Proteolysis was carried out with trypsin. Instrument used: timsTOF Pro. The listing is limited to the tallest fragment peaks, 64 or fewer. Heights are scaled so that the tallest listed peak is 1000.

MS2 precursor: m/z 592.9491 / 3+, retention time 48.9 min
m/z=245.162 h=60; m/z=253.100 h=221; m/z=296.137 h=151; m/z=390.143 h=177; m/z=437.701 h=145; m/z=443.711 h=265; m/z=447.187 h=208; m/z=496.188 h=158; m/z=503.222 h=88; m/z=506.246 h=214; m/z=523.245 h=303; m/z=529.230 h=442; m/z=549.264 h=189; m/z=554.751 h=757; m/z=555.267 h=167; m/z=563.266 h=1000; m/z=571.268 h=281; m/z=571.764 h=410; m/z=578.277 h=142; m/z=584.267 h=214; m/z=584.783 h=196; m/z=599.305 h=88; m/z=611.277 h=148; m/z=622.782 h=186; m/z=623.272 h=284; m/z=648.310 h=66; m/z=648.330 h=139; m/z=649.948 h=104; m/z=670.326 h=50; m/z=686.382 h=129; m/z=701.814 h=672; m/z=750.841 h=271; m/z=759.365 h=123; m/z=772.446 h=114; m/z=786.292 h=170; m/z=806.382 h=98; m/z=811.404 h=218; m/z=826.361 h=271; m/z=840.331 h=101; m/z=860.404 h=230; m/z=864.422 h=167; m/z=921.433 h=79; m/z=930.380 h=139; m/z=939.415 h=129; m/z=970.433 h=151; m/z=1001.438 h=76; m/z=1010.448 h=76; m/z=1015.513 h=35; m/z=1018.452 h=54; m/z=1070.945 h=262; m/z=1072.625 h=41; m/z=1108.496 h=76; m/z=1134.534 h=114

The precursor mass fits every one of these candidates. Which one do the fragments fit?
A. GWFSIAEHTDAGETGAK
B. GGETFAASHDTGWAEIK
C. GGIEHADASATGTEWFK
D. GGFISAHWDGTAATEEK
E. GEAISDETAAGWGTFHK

Candidate D. Matched b and y ion counts: 1 for A, 1 for B, 3 for C, 8 for D and 1 for E.

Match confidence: fairly confident
Fragment assignments: {"506.25": "y4", "622.78": "y11++", "648.33": "y6", "670.33": "b7", "701.81": "y13++", "806.38": "y8", "860.40": "y16++", "921.43": "y9", "1010.45": "b10-H2O"}